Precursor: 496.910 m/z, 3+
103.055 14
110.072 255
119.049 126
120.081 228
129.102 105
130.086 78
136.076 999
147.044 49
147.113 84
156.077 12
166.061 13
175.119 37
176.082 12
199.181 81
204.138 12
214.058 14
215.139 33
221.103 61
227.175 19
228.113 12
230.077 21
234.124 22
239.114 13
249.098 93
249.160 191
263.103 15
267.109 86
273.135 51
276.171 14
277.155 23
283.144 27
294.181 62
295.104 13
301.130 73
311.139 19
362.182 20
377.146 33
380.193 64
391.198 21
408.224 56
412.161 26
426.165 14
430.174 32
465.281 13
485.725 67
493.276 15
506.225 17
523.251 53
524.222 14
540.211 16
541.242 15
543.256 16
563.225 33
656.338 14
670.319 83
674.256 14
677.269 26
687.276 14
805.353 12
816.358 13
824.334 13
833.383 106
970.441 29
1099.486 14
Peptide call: YLIEHYFDNFK (confidence 99%)
Modifications: none
Chemical formula: C73H97N15O19
Share of listed intensity explained: 86%
Neutral mass: 1487.708 Da
Residues whose order the peaks leave open: Y1-L2
Annotated peaks:
103.055 14 ?
110.072 255 imm. H
119.049 126 ?
120.081 228 imm. F
129.102 105 y1-H2O+
130.086 78 y1-NH3+
136.076 999 imm. Y
147.044 49 ?
147.113 84 y1+
156.077 12 ?
166.061 13 ?
175.119 37 ?
176.082 12 ?
199.181 81 LI-CO internal
204.138 12 ?
214.058 14 ?
215.139 33 ?
221.103 61 ?
227.175 19 LI internal
228.113 12 ?
230.077 21 DN internal
234.124 22 ?
239.114 13 EH-CO internal
249.098 93 EH-H2O internal
249.160 191 a2+
263.103 15 FD internal
267.109 86 EH internal
273.135 51 HY-CO internal
276.171 14 y2-H2O+
277.155 23 b2+
283.144 27 YF-CO internal
294.181 62 y2+
295.104 13 ?
301.130 73 HY internal
311.139 19 YF internal
362.182 20 IEH-H2O internal
377.146 33 FDN internal
380.193 64 IEH internal
391.198 21 y3-NH3+
408.224 56 y3+
412.161 26 EHY-H2O internal
426.165 14 YFD internal
430.174 32 EHY internal
465.281 13 ?
485.725 67 y7++
493.276 15 LIEH internal
506.225 17 y4-NH3+
523.251 53 y4+
524.222 14 ?
540.211 16 YFDN internal
541.242 15 ?
543.256 16 IEHY internal
563.225 33 HYFD internal
656.338 14 b5+
670.319 83 y5+
674.256 14 ?
677.269 26 ?
687.276 14 ?
805.353 12 ?
816.358 13 y6-NH3+
824.334 13 ?
833.383 106 y6+
970.441 29 y7+
1099.486 14 y8+

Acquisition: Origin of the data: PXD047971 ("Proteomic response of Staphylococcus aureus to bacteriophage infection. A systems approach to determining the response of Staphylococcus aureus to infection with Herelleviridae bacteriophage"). Species of origin: Staphylococcus aureus. Conditions of this sample: strain: SA191REV (sequence type 239); material: cells; medium: LB. Cleavage enzyme: trypsin. For these measurements the instrument was Q Exactive HF.